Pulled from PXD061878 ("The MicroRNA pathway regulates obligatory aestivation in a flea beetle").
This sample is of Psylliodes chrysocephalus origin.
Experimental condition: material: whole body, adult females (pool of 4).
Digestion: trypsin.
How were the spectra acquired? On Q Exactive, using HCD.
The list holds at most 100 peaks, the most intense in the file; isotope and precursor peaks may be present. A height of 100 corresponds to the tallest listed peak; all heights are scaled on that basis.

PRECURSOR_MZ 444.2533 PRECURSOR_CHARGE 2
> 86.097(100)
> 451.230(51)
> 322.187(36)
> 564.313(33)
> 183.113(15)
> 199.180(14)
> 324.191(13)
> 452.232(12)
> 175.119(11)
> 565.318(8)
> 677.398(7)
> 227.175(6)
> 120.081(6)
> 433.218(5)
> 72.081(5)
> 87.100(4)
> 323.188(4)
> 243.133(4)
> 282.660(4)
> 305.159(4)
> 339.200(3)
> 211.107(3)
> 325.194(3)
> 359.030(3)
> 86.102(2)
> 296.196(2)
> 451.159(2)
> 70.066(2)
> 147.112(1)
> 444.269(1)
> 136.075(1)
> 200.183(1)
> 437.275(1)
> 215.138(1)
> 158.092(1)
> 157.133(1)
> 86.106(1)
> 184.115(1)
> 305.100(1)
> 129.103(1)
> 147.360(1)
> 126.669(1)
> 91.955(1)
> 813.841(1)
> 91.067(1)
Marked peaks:
y1	175.119
y2	322.187
y3	451.230
y4	564.313
y4²⁺	282.660
y5	677.398
y5²⁺	339.200
b2	211.107
b3	324.191
b4	437.275
y1-NH3	158.092
y2-NH3	305.159
y3-H2O	433.218
a2	183.113
a3	296.196
internal LL-CO	199.180
internal LE-CO	215.138
internal LL	227.175
internal LE	243.133
immonium V	72.081
immonium L/I	86.097
immonium F	120.081
immonium L/I iso1	87.100
a2 iso1	184.115
internal LL-CO iso1	200.183
y2 iso1	323.188
b3 iso1	325.194
y3 iso1	452.232
y4 iso1	565.318
Peptide candidates:
* [Gln->pyro-Glu]-QVLLEFR (99%)
Modifications: cyclisation to pyroglutamate on the N-terminus
Elemental formula: C42H66N10O11
Calculated monoisotopic mass: 886.4913 Da
Mass error: +0.9 ppm
Bond coverage: 5 of 6
Precursor neutral mass: 886.492 Da